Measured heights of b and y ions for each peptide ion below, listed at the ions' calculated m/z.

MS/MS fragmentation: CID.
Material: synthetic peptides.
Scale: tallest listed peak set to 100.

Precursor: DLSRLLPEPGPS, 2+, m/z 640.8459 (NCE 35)
203.1026: 5 "y2", 260.1241: 2 "y3", 357.1768: 42 "y4", 472.2514: 2 "b4", 486.2195: 1 "y5", 583.2722: 81 "y6",
585.3355: 6 "b5", 588.3246: 2 "b11^2+", 696.3563: 5 "y7", 698.4196: 100 "b6", 795.4723: 2 "b7", 809.4404: 1 "y8",
924.5149: 55 "b8", 1078.5891: 4 "b10"

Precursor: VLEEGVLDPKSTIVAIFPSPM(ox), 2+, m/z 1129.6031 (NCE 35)
350.1380: 2 "y3", 447.1908: 44 "y4", 471.2449: 1 "b4", 528.2664: 2 "b5", 594.2592: 100 "y5", 627.3348: 8 "b6",
702.3838: 2 "y13^2+", 707.3433: 8 "y6", 740.4189: 5 "b7", 759.8973: 2 "y14^2+", 776.4351: 4 "b15^2+", 778.3804: 15 "y7",
816.4393: 1 "y15^2+", 832.9771: 2 "b16^2+", 855.4458: 17 "b8", 865.9735: 2 "y16^2+", 877.4488: 8 "y8", 906.5113: 7 "b17^2+",
952.4986: 2 "b9", 955.0377: 2 "b18^2+", 959.0056: 6 "y18^2+", 990.5328: 2 "y9", 998.5537: 14 "b19^2+", 1023.5268: 3 "y19^2+",
1047.0801: 1 "b20^2+", 1080.5935: 5 "b10", 1091.5806: 1 "y10", 1268.6732: 2 "b12", 1381.7573: 10 "b13", 1403.7603: 29 "y13",
1480.8257: 24 "b14", 1518.7872: 11 "y14", 1551.8628: 11 "b15", 1631.8713: 3 "y15", 1664.9469: 99 "b16", 1812.0154: 58 "b17",
1996.1001: 8 "b19"

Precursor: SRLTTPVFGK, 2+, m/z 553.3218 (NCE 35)
204.1343: 25 "y2", 244.1404: 5 "b2", 328.6899: 5 "b6^2+", 351.2027: 70 "y3", 357.2245: 3 "b3", 378.2242: 1 "b7^2+",
450.2711: 3 "y4", 451.7584: 2 "b8^2+", 458.2722: 7 "b4", 480.2691: 4 "b9^2+", 509.8058: 2 "y9^2+", 547.3239: 21 "y5",
559.3198: 6 "b5", 648.3715: 7 "y6", 656.3726: 1 "b6", 749.4192: 6 "y7", 755.4410: 100 "b7", 862.5033: 14 "y8",
902.5094: 68 "b8", 959.5309: 29 "b9"

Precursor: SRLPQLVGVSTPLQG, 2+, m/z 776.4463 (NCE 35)
244.1404: 2 "b2", 317.1819: 1 "y3", 357.2245: 4 "b3", 397.7478: 5 "b7^2+", 414.2347: 60 "y4", 475.7927: 1 "b9^2+",
515.2824: 16 "y5", 519.3087: 1 "b10^2+", 582.3358: 10 "b5", 602.3144: 27 "y6", 618.3589: 3 "b12^2+", 674.9010: 6 "b13^2+",
695.4199: 20 "b6", 701.3828: 7 "y7", 738.9303: 22 "b14^2+", 758.4043: 53 "y8", 794.4883: 100 "b7", 851.5098: 8 "b8",
857.4727: 11 "y9", 950.5782: 80 "b9", 970.5568: 6 "y10", 1037.6102: 18 "b10", 1138.6578: 73 "b11", 1195.6681: 7 "y12",
1308.7522: 3 "y13", 1348.7947: 13 "b13"

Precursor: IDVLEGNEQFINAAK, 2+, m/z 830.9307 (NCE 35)
289.1870: 6 "y3", 328.1867: 17 "b3", 396.2242: 2 "y7^2+", 403.2299: 36 "y4", 441.2708: 8 "b4", 516.3140: 22 "y5",
517.7669: 7 "y9^2+", 546.2776: 2 "y10^2+", 570.3134: 19 "b5", 610.7990: 7 "y11^2+", 627.3348: 6 "b6", 663.3824: 29 "y6",
667.3409: 27 "y12^2+", 716.8752: 12 "y13^2+", 741.3777: 17 "b7", 774.3887: 16 "y14^2+", 791.4410: 34 "y7", 870.4203: 10 "b8",
920.4836: 25 "y8", 998.4789: 11 "b9", 1034.5265: 21 "y9", 1091.5480: 100 "y10", 1145.5474: 13 "b10", 1220.5906: 49 "y11",
1258.6313: 21 "b11", 1333.6747: 12 "y12", 1372.6743: 6 "b12", 1432.7430: 2 "y13", 1443.7114: 7 "b13", 1514.7485: 9 "b14"

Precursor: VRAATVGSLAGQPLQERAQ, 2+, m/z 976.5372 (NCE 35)
374.2146: 19 "y3", 398.2510: 4 "b4", 463.7745: 4 "b10^2+", 499.2987: 4 "b5", 503.2572: 4 "y4", 598.3671: 8 "b6",
631.3158: 4 "y5", 655.3886: 6 "b7", 725.4122: 6 "b15^2+", 742.4206: 8 "b8", 744.3999: 2 "y6", 841.4526: 38 "y7",
855.5047: 15 "b9", 867.9841: 100 "b17^2+", 903.5027: 64 "b18^2+", 926.5418: 25 "b10", 969.5112: 4 "y8", 983.5632: 13 "b11",
1026.5327: 19 "y9", 1097.5698: 21 "y10", 1111.6218: 92 "b12", 1208.6746: 4 "b13", 1210.6538: 11 "y11", 1297.6859: 9 "y12",
1321.7587: 19 "b14", 1354.7074: 28 "y13", 1449.8173: 15 "b15", 1453.7758: 11 "y14", 1554.8235: 8 "y15", 1578.8599: 30 "b16",
1625.8606: 6 "y16", 1696.8977: 11 "y17"

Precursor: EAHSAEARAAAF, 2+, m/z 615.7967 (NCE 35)
201.0870: 2 "b2", 237.1234: 4 "y2", 303.6715: 2 "y6^2+", 308.1605: 1 "y3", 313.1324: 2 "b6^2+", 338.1459: 14 "b3",
348.6510: 2 "b7^2+", 368.1928: 2 "y7^2+", 379.1976: 3 "y4", 425.1779: 6 "b4", 447.2274: 2 "y9^2+", 462.2201: 9 "b9^2+",
496.2150: 10 "b5", 497.7387: 27 "b10^2+", 515.7569: 98 "y10^2+", 533.2573: 55 "b11^2+", 535.2987: 11 "y5", 551.2755: 27 "y11^2+",
606.3358: 100 "y6", 625.2576: 5 "b6", 696.2947: 4 "b7", 735.3784: 18 "y7", 806.4155: 25 "y8", 852.3959: 3 "b8",
893.4476: 32 "y9", 994.4701: 6 "b10", 1065.5072: 1 "b11", 1101.5436: 3 "y11"

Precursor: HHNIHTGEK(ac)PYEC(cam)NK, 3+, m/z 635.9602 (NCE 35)
251.6297: 2 "b4^2+", 261.1557: 4 "y2", 275.1251: 17 "b2", 275.6181: 3 "y4^2+", 320.1591: 4 "b5^2+", 357.1498: 4 "y5^2+",
370.6830: 13 "b6^2+", 389.1680: 3 "b3", 399.1937: 3 "b7^2+", 405.6762: 13 "y6^2+", 421.1864: 10 "y3", 463.7150: 12 "b8^2+",
490.7289: 7 "y7^2+", 502.2521: 12 "b4", 548.7678: 76 "b9^2+", 550.2290: 16 "y4", 555.2502: 6 "y8^2+", 597.2941: 6 "b10^2+",
639.3110: 3 "b5", 678.8258: 5 "b11^2+", 702.8143: 9 "y11^2+", 713.2923: 11 "y5", 740.3587: 4 "b6", 743.3471: 17 "b12^2+",
759.3563: 4 "y12^2+", 797.3801: 1 "b7", 810.3451: 100 "y6", 816.3777: 45 "y13^2+", 823.3624: 13 "b13^2+", 880.3839: 17 "b14^2+",
884.9072: 46 "y14^2+", 926.4227: 6 "b8", 980.4506: 13 "y7", 1096.5283: 8 "b9", 1109.4932: 4 "y8", 1166.5146: 10 "y9",
1267.5624: 6 "y10"

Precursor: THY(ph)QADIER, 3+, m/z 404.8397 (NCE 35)
175.1190: 25 "y1", 209.1264: 16 "y3^2+", 239.1139: 5 "b2", 241.5754: 1 "b3^2+", 266.6399: 27 "y4^2+", 302.1585: 9 "y5^2+",
304.1616: 71 "y2", 305.6047: 27 "b4^2+", 341.1233: 56 "b5^2+", 366.1878: 3 "y6^2+", 398.6367: 100 "b6^2+", 417.2456: 78 "y3",
455.1787: 24 "b7^2+", 482.1435: 4 "b3", 487.7026: 5 "y7^2+", 519.7001: 9 "b8^2+", 532.2725: 53 "y4", 603.3097: 14 "y5",
610.2021: 20 "b4", 681.2392: 19 "b5", 796.2662: 17 "b6"

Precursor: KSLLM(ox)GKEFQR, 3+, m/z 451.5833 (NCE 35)
175.1190: 5 "y1", 382.7061: 2 "y6^2+", 387.7307: 1 "b7^2+", 442.3024: 1 "b4", 456.2238: 2 "y7^2+", 512.7659: 10 "y8^2+",
525.7863: 1 "b9^2+", 569.3079: 26 "y9^2+", 579.2885: 10 "y4", 589.3378: 1 "b5", 612.8239: 100 "y10^2+", 764.4050: 2 "y6"